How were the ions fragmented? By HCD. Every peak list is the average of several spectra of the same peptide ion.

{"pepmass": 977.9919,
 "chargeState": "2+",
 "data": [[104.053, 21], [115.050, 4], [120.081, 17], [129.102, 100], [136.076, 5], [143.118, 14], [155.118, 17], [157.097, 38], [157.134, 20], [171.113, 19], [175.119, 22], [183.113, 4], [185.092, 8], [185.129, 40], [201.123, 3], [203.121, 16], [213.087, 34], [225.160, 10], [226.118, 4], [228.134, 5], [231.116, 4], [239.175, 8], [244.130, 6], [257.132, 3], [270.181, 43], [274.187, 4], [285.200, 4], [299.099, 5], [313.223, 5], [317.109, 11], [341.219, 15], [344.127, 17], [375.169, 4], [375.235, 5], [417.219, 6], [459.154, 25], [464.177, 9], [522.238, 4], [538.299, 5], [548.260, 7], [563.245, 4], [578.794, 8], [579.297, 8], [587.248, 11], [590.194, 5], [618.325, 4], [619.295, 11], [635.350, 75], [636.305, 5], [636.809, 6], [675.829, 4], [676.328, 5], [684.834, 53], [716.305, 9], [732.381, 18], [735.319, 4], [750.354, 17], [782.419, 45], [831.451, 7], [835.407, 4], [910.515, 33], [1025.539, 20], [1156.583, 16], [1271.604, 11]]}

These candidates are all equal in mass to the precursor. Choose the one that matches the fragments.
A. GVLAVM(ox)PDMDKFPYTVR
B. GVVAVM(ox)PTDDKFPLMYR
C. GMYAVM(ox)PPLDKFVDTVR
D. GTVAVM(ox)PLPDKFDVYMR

A = GVLAVM(ox)PDMDKFPYTVR.

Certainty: very high, 99%
Assigned peaks:
ion	m/z
imm(M)	104.053
imm(F)	120.081
a2	129.102
imm(Y)	136.076
int(AV-CO)	143.118
b2	157.097
int(LA-CO)	157.134
int(AV)	171.113
y1	175.119
int(TV-H2O)	183.113
int(PD-CO)	185.092
int(LA)	185.129
int(TV)	201.123
int(PD)	213.087
int(DK)	244.130
b3	270.181
y2	274.187
a4	313.223
b4	341.219
int(PDM)	344.127
int(MDK)	375.169
y3	375.235
int(PDMD)	459.154
int(MDKF)	522.238
y4	538.299
y9^2+	578.794
y9^2+ isotope	579.297
int(PDMDK)	587.248
y5-NH3	618.325
y5	635.350
y10^2+	636.305
y10^2+ isotope	636.809
y11-H2O^2+	675.829
y11-H2O^2+ isotope	676.328
y11^2+	684.834
y6	782.419
y7	910.515
y8	1025.539
y9	1156.583
y10	1271.604